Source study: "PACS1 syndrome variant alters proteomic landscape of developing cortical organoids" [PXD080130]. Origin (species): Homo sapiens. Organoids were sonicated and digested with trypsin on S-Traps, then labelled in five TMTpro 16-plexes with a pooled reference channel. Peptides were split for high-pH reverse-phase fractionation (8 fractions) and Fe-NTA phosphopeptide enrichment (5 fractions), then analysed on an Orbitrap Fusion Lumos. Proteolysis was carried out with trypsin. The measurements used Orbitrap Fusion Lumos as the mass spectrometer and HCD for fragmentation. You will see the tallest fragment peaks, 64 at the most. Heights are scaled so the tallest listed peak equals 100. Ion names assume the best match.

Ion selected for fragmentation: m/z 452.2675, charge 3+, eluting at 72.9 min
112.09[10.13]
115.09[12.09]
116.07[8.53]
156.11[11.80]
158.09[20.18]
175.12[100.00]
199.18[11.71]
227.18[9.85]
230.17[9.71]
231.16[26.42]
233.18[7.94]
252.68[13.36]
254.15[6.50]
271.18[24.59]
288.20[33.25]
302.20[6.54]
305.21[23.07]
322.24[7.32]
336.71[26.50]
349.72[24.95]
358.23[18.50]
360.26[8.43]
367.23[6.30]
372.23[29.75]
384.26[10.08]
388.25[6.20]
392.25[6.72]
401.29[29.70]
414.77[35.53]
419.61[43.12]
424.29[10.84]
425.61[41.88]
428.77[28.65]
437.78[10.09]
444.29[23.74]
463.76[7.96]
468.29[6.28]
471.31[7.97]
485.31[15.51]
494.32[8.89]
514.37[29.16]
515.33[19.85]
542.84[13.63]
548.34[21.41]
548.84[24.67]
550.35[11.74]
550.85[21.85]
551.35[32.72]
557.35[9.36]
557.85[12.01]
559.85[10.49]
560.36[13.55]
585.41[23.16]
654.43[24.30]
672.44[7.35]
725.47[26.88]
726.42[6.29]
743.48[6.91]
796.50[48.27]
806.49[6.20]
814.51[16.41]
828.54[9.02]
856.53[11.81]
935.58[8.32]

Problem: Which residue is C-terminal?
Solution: R, arginine.

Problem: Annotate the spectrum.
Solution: y1 +R 175.12, y2 +L 288.20, y3 +L 401.29, y4 +L 514.37, y5 +A 585.41, b1 2+ +(tmtpro)-R 231.16, b3 2+ +AA 302.20, y1-NH3 158.09, y2-NH3 271.18, y3-NH3 384.26, y6-H3PO4 654.43, y7-H3PO4 725.47, y8-H3PO4 796.50, b2-NH3 515.33, b4-H3PO4 2+ 336.71, b5-H3PO4 2+ 372.23, b6-H3PO4 856.53, b6-H3PO4 2+ 428.77, b7-H3PO4 2+ 485.31, prec-H3PO4 3+ 419.61, internal LL-CO 199.18, internal LL 227.18, imm. R-NH3 112.09, cleaved tag 305.21

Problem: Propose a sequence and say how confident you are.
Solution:
- (tmtpro)-RAAS(ph)ALLLR: firm